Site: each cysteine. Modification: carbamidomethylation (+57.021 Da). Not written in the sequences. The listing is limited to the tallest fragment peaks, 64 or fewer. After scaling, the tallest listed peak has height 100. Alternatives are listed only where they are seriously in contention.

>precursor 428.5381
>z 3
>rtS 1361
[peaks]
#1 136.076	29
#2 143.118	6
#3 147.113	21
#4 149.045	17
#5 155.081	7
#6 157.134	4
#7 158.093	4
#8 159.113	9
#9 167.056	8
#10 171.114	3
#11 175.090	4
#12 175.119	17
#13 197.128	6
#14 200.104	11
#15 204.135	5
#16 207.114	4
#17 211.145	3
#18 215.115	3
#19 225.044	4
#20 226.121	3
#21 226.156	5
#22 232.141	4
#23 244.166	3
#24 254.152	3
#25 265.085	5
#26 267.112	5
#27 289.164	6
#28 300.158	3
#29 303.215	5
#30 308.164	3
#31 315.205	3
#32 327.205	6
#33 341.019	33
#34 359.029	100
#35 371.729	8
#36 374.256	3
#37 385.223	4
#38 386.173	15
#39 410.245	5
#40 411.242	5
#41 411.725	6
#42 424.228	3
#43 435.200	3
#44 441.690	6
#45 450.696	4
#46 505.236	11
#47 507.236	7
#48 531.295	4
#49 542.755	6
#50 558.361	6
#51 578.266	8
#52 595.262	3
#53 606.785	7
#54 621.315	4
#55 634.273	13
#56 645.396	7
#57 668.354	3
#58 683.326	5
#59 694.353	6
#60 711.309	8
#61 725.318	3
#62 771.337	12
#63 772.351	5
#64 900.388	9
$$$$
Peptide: AGAALEHESEGGR - almost certain, 99%
Modified residues: none; Monoisotopic mass: 1282.5902 Da; Mass error: +1.8 ppm; Share of listed intensity explained: 27%; Cleavages seen: 11 of 12; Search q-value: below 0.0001
Peak annotations: y1 (175.119) | y2 (232.141) | y3 (289.164) | y5 (505.236) | y6 (634.273) | y7 (771.337) | y7^2+ (386.173) | y8 (900.388) | y8^2+ (450.696) | y9^2+ (507.236) | y10^2+ (542.755) | y11^2+ (578.266) | y12^2+ (606.785) | b3 (200.104) | y1-NH3 (158.093) | y2-NH3 (215.115) | y8-H2O^2+ (441.690)

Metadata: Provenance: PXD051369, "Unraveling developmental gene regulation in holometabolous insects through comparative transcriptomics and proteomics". Taxonomy: Bombyx mori. Sample details: material: whole animal; time: pupa, day 3 post-pupation; stage: pupa. The protein sample was treated with trypsin for digestion. Acquired on Orbitrap Exploris 480 with HCD.